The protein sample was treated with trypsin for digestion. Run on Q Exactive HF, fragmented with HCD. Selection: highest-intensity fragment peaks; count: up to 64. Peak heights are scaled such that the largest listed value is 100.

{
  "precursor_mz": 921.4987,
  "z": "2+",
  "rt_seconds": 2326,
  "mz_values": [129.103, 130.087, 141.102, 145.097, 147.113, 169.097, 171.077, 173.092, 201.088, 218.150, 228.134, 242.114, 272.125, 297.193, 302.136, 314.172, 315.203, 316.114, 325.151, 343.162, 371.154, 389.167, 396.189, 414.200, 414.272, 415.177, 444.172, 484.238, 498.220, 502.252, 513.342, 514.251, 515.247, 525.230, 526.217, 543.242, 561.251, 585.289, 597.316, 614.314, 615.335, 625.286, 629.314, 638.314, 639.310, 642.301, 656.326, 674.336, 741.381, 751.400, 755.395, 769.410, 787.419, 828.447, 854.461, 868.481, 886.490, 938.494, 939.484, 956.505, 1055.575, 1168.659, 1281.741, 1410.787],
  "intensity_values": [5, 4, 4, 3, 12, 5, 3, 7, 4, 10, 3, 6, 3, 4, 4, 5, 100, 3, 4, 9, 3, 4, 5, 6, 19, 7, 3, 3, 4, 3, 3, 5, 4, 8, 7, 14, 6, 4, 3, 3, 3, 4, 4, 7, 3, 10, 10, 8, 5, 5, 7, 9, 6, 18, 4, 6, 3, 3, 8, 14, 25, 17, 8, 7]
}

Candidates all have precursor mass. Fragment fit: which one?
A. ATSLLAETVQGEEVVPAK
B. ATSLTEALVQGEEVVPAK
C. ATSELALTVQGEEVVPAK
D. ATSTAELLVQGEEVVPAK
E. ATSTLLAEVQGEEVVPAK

Choice D (ATSTAELLVQGEEVVPAK).

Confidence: 0.99
Assignments: [(147.11, "y1"), (218.15, "y2"), (315.20, "y3"), (414.27, "y4"), (513.34, "y5"), (828.45, "y8"), (956.51, "y9"), (1055.58, "y10"), (1168.66, "y11"), (1281.74, "y12"), (1410.79, "y13"), (173.09, "b2"), (561.25, "b6"), (674.34, "b7"), (787.42, "b8"), (886.49, "b9"), (129.10, "y1-H2O"), (130.09, "y1-NH3"), (297.19, "y3-H2O"), (938.49, "y9-H2O"), (939.48, "y9-NH3"), (242.11, "b3-H2O"), (343.16, "b4-H2O"), (414.20, "b5-H2O"), (543.24, "b6-H2O"), (656.33, "b7-H2O"), (769.41, "b8-H2O"), (868.48, "b9-H2O"), (145.10, "a2"), (141.10, "int(PA-CO)"), (169.10, "int(PA)"), (201.09, "int(AE)"), (228.13, "int(VQ)"), (302.14, "int(TAE)"), (314.17, "int(AEL)"), (316.11, "int(GEE)"), (389.17, "int(STAE)"), (444.17, "int(QGEE)")]